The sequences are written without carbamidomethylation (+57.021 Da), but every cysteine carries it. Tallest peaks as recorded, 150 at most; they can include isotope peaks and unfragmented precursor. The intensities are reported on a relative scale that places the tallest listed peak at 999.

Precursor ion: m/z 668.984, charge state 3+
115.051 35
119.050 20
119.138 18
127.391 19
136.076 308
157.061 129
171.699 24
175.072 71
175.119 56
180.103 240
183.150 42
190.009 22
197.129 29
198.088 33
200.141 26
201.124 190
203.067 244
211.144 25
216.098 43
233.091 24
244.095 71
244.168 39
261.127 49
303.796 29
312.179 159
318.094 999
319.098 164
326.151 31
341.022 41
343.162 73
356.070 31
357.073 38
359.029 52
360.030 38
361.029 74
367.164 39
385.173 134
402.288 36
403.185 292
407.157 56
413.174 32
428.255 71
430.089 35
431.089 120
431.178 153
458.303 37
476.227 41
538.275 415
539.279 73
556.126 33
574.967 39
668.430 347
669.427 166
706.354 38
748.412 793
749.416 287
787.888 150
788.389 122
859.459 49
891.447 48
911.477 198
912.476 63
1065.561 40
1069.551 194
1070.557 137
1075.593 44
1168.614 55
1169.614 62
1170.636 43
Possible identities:
1. SDDIYN(+0.98)QVSAYPLPEHR [low, 60%]
2. SDDIYNQ(+0.98)VSAYPLPEHR [low, 40%]
The site of the modification is ambiguous.
Taxon: Homo sapiens
Marked peaks, assuming the first: y1 175.119; y2 312.179; y4 538.275; y6 748.412; y7 911.477; y9 1069.551; y10 1168.614; y12++ 706.354; y13++ 787.888; b2 203.067; b3 318.094; b4 431.178; y4-NH3++ 261.127; a2 175.072; a4 403.185; int(PL-CO) 183.150; int(PL) 211.144; int(N(+0.98)Q-CO) 216.098; int(N(+0.98)Q) 244.095; int(N(+0.98)QV) 343.162; int(YN(+0.98)Q) 407.157; imm Y 136.076; b3 13C 319.098; y4 13C 539.279; y6 13C 749.416; y13++ 13C 788.389; y7 13C 912.476; y9 13C 1070.557; y10 13C 1169.614

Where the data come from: The sample originates from Homo sapiens. enzyme=trypsin. Dissociation method: HCD.